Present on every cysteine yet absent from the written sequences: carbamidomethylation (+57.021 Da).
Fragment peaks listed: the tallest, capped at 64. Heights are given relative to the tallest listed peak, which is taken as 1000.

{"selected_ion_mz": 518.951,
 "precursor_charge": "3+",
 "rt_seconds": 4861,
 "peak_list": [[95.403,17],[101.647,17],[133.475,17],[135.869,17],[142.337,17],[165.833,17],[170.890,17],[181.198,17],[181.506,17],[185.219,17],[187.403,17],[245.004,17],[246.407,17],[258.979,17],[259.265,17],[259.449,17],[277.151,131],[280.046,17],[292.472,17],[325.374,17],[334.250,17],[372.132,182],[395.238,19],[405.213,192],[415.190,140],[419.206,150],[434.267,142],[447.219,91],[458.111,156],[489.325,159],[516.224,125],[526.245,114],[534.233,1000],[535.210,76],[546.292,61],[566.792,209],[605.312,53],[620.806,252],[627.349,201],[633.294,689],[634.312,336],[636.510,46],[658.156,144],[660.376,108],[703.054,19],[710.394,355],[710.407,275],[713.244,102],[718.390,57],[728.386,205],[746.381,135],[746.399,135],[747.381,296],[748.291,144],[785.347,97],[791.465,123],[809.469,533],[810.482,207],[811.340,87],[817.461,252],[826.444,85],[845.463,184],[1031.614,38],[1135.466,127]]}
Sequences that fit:
#1 RFDDVIVYLSSIK (prob. 60%)
#2 RFDDVLVYLSSIK (prob. 30%)
Matched peaks (best match): 434.267 is y(4), 710.407 is y(6), 809.469 is y(7), 419.206 is b(3), 534.233 is b(4), 633.294 is b(5), 746.381 is b(6), 845.463 is b(7), 791.465 is y(7)-18, 516.224 is b(4)-18, 728.386 is b(6)-18, 718.390 is a(6), 817.461 is a(7)

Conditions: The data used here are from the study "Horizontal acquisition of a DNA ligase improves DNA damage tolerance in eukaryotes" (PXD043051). Source organism: Adineta vaga. Sample details: material: whole animal soluble protein extract. Protease for the digest: trypsin. Which instrument? timsTOF Pro.